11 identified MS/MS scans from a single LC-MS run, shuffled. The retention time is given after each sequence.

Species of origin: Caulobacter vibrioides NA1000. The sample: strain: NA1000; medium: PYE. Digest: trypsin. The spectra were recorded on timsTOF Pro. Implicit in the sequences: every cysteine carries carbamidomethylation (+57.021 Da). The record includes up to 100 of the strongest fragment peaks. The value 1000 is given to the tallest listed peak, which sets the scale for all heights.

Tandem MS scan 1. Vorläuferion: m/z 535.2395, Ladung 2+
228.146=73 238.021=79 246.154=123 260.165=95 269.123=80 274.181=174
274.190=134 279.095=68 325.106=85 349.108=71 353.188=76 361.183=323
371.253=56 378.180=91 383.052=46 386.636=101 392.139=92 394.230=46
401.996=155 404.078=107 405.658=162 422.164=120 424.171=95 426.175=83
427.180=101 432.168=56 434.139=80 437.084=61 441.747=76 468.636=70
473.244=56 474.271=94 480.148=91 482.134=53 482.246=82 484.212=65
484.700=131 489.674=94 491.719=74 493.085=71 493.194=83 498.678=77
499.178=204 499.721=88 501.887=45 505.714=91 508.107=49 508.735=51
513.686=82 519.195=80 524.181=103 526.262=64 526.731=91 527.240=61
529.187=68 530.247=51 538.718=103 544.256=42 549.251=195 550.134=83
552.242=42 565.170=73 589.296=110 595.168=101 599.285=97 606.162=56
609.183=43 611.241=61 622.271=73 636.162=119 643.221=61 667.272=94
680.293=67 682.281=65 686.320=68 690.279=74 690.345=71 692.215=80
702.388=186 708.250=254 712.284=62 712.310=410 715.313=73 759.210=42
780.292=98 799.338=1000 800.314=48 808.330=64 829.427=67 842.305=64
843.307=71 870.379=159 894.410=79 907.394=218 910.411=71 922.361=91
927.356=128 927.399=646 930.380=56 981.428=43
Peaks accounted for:
799.338	y6
927.399	y8
712.310	y5
549.251	y4
870.379	y7
274.190	y2
427.180	y7-NH3++
526.731	precursor-NH3++
499.721	y9++
981.428	y9-NH3
Potential peptides:
#1 AAGASYCDVR 0.99
Eluted at 13.8 min

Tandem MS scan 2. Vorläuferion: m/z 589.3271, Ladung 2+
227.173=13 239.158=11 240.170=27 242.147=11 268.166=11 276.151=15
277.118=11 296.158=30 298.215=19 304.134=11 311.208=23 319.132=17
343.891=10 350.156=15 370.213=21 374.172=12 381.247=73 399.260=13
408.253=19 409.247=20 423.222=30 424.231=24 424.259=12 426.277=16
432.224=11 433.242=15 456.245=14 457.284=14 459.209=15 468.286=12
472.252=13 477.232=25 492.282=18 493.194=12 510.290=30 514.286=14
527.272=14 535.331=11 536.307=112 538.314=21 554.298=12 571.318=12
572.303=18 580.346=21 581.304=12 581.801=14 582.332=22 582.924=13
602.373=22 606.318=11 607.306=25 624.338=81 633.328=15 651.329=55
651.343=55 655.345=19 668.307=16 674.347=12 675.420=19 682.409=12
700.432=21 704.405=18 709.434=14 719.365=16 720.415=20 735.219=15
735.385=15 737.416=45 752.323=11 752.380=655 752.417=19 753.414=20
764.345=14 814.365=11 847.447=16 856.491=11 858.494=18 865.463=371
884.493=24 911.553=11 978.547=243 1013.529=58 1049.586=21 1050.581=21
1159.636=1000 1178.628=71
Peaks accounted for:
752.380	y6
865.463	y7
978.547	y8
536.307	y4
624.338	b6-H2O
1013.529	b9-H2O
651.329	y5
737.416	b7-H2O
296.158	b3-NH3
423.222	y3
510.290	b5-NH3
477.232	internal TDLF
424.231	y7-H2O++
884.493	b8-H2O
1050.581	y9 iso1
1049.586	y9
409.247	b4-NH3
847.447	y7-H2O
276.151	y2
633.328	y5-H2O
227.173	internal LI
399.260	internal ALIT
277.118	internal FE
Potential peptides:
#1 QALITDLFEK 0.99
Eluted at 45.9 min

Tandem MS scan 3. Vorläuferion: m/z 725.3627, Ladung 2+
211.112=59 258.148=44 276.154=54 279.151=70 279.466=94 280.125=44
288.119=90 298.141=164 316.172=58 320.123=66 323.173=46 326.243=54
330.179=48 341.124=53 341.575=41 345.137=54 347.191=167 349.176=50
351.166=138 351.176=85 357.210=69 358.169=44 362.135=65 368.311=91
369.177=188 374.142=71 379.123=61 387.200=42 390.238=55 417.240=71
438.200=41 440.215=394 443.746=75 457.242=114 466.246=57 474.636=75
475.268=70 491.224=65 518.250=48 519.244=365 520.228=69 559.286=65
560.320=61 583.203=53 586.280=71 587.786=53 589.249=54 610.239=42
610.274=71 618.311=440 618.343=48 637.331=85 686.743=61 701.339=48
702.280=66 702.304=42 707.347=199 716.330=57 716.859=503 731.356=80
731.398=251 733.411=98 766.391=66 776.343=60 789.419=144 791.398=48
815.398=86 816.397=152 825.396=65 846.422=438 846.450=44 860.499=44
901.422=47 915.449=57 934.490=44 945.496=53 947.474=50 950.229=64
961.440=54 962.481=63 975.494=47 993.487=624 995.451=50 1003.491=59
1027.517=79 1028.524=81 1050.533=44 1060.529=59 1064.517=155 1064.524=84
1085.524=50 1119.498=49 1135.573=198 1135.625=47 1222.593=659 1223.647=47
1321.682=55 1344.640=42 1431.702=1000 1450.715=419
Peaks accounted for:
1222.593	y12
993.487	y9
716.859	precursor-NH3++
618.311	y6
846.422	y8
440.215	b5-NH3
519.244	y5
731.398	y7
1135.573	y11
369.177	b4-NH3
347.191	y3
298.141	b3-NH3
457.242	b5
815.398	b8-NH3
1064.524	y10
559.286	y11-H2O++
1321.682	y13
276.154	y2
1085.524	b11-H2O
701.339	b7-H2O
975.494	y9-H2O
258.148	y2-H2O
702.304	b7-NH3
Potential peptides:
#1 QVSAAFDIVGDAEK 0.99
Eluted at 37.5 min

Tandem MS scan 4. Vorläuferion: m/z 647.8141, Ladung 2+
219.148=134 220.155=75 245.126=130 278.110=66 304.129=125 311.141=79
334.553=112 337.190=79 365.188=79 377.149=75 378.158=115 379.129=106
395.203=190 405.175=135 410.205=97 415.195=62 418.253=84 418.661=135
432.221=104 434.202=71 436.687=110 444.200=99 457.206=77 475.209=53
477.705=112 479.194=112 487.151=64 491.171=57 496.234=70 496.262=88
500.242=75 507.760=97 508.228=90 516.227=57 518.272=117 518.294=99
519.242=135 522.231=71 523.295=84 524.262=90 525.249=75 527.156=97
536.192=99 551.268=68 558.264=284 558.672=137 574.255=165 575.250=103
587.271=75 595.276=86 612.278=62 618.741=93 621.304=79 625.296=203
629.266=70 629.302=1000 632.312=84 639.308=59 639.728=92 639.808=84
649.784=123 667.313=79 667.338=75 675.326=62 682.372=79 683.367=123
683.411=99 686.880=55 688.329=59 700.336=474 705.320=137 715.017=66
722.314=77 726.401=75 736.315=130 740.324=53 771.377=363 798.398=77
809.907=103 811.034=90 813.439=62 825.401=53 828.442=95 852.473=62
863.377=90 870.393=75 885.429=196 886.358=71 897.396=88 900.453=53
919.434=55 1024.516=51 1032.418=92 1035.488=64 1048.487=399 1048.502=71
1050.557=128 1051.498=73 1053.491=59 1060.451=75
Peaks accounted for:
629.302	y5
700.336	y6
1048.487	y9
771.377	y7
558.264	y4
885.429	y8
395.203	y3
219.148	a2
410.205	b3
595.276	b5
639.808	precursor-NH3++ iso1
612.278	y5-NH3
639.308	precursor-NH3++
516.227	y9-NH3++
Potential peptides:
#1 FVYNAAAYYGR 0.99
Eluted at 30.7 min

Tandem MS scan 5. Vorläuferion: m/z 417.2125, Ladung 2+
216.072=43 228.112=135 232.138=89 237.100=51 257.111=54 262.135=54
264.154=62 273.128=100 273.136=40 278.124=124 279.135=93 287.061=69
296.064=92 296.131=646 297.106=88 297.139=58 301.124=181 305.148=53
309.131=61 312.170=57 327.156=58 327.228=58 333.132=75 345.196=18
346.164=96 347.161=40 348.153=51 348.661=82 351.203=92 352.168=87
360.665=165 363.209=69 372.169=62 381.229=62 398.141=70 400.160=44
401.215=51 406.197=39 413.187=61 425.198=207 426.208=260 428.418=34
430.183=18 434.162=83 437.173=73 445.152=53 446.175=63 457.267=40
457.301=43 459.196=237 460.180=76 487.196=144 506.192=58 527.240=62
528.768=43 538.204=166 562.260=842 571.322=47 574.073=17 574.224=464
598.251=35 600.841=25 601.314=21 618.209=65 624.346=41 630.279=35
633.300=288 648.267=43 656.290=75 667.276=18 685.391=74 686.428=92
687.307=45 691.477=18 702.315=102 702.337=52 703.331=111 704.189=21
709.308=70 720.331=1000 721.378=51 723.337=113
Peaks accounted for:
720.331	y6
562.260	y4
633.300	y5
459.196	internal SAHY
425.198	y3
360.665	y6++
702.315	y6-H2O
262.135	y2
687.307	b6
Potential peptides:
#1 LSAHYDK 0.99
Eluted at 9.4 min

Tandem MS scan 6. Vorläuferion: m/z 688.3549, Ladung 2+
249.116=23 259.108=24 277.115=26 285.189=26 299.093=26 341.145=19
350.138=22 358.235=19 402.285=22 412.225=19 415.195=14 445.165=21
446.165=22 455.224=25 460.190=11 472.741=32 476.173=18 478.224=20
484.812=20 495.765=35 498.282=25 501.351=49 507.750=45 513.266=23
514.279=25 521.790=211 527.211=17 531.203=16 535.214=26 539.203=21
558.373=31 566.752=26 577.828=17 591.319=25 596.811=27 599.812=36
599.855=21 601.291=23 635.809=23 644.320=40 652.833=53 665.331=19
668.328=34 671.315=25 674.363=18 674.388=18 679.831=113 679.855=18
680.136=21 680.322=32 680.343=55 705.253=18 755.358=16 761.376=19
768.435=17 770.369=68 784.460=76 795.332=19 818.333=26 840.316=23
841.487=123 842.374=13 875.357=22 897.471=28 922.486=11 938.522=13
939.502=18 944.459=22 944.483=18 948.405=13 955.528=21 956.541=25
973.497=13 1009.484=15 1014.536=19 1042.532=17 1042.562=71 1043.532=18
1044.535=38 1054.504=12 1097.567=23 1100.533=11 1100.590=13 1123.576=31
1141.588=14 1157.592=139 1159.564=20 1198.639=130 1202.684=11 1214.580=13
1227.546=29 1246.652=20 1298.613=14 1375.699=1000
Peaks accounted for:
1375.699	precursor
521.790	y10++
1157.592	y11
841.487	y8
679.831	precursor-NH3++
784.460	y7
1042.562	y10
652.833	y12++
501.351	y4
644.320	y12-NH3++
558.373	y5
535.214	b5
818.333	b8
513.266	y10-NH3++
601.291	b12++
402.285	y3
875.357	b9
955.528	y9
341.145	internal GPEG
Potential peptides:
#1 AFDSNGPEGVKVR 0.99
Eluted at 19.8 min

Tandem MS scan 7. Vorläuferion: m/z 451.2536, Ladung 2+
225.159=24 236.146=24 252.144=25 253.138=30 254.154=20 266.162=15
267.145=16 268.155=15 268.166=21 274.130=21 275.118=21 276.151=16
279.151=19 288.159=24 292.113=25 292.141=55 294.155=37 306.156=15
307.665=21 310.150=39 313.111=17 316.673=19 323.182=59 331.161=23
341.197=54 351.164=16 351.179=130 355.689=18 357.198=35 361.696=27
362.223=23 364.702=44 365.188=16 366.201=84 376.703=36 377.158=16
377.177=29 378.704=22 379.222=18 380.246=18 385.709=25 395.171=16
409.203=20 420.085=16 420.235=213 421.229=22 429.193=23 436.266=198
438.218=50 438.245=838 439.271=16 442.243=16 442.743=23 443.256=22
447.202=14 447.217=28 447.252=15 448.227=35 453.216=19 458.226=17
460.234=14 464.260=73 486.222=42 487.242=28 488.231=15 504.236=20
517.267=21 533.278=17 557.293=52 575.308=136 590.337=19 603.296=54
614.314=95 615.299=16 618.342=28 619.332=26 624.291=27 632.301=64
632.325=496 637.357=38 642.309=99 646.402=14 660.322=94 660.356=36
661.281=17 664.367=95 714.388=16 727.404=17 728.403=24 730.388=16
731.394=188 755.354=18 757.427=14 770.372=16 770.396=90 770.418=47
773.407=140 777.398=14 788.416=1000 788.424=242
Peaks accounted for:
788.416	y8
438.245	y4
632.325	y6
420.235	y4-H2O
436.266	a5
731.394	y7
575.308	y5
351.179	internal GVGH
366.201	y7++
464.260	b5
323.182	y3-H2O
292.141	internal GHP
341.197	y3
294.155	internal VGH
618.342	b7
288.159	y5++
442.743	precursor-NH3++
590.337	a7
267.145	y2-NH3
442.243	precursor-H2O++
615.299	y6-NH3
266.162	y2-H2O
Potential peptides:
#1 IGVGHPGHK 0.99
Eluted at 8.3 min

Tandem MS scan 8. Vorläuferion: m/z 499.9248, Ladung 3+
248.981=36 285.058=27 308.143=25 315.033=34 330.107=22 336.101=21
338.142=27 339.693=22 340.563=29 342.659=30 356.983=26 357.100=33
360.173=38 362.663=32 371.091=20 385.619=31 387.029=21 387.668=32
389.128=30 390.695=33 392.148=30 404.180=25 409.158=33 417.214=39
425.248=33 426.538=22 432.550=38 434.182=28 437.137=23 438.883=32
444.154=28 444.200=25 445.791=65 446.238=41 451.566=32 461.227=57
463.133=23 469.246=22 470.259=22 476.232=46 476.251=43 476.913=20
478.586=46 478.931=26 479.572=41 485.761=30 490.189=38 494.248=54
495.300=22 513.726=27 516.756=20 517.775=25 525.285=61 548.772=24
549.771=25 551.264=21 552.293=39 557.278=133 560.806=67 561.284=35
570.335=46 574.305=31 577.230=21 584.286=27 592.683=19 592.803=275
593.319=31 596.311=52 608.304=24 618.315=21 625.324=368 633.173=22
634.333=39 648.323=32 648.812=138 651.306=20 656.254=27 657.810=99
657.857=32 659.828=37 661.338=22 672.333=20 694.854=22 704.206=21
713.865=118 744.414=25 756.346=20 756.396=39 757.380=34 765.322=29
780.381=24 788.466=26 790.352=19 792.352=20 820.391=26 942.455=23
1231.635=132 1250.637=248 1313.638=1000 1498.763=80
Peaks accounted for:
1313.638	y12
592.803	y11++
648.812	y12-NH3++
557.278	y10++
713.865	y13++
560.806	y11-CH4SO++
525.285	y10-CH4SO++
461.227	b9++
494.248	precursor-NH3+++
570.335	y6-CH4SO
634.333	y6
756.396	y8-CH4SO
648.323	y12-H2O++
584.286	y11-NH3++
820.391	y8
548.772	y10-NH3++
339.693	b6++
661.338	b6-NH3
Potential peptides:
#1 ALEAHRGEGAAM(ox)LR 0.99
Eluted at 12.5 min

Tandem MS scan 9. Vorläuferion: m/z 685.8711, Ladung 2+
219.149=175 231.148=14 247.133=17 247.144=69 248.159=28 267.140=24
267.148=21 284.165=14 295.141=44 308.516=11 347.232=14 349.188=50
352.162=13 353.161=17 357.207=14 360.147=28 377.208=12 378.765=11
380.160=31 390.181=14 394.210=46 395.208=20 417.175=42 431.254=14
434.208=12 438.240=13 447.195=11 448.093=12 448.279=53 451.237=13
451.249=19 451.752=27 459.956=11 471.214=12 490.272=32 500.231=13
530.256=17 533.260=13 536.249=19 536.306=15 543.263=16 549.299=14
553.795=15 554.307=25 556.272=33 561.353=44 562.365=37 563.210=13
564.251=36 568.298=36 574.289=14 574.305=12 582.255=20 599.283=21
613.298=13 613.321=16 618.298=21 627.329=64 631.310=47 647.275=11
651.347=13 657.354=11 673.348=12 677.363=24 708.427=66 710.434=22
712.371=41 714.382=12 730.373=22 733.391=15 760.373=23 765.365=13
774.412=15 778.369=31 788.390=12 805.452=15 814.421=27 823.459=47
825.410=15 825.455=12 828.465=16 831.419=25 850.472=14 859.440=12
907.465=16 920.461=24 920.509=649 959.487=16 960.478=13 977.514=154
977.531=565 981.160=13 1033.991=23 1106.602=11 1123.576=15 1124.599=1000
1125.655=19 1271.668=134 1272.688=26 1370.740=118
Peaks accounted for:
1124.599	y10
920.509	y8
977.531	y9
219.149	a2
1271.668	y11
1370.740	precursor
247.144	b2
708.427	y6
627.329	y11-H2O++
448.279	y4
823.459	y7
394.210	b3
561.353	y5
417.175	internal FGPD
248.159	y2
451.752	y8-H2O++
677.363	precursor-NH3++
805.452	y7-H2O
553.795	y10-H2O++
1123.576	b10
347.232	y3
431.254	y4-NH3
574.289	internal PDFLT
451.237	b4
1106.602	y10-H2O
Potential peptides:
#1 VFFGPDFLTVTK 0.99
Eluted at 51.5 min

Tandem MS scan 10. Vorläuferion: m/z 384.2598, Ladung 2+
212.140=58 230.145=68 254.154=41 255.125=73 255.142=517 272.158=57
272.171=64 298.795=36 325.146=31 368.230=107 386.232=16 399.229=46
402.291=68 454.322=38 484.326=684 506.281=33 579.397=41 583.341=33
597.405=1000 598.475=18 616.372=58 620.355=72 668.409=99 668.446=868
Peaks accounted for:
597.405	y5
668.446	y6
484.326	y4
255.142	y2-NH3
368.230	y3-NH3
272.171	y2
Potential peptides:
#1 VALVLPR 0.99
Eluted at 33.8 min

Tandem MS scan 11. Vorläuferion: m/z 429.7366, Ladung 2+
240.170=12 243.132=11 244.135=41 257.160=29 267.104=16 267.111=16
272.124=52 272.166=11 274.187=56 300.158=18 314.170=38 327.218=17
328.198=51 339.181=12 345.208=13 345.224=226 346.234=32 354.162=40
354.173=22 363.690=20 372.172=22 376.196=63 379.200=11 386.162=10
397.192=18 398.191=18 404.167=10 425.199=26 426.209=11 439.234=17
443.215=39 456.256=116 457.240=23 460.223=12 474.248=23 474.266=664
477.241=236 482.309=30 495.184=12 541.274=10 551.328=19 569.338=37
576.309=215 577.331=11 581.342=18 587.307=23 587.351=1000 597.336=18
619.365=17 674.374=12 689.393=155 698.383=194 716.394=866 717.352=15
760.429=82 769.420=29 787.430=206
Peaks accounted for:
587.351	y5
716.394	y6
474.266	y4
345.224	y3
787.430	y7
698.383	y6-H2O
456.256	y4-H2O
274.187	y2
272.124	b3
328.198	y3-NH3
443.215	internal AELE
314.170	internal AEL
569.338	y5-H2O
257.160	y2-NH3
769.420	y7-H2O
457.240	y4-NH3
243.132	internal EL
Potential peptides:
#1 AAELEAVR 0.99
Eluted at 18.2 min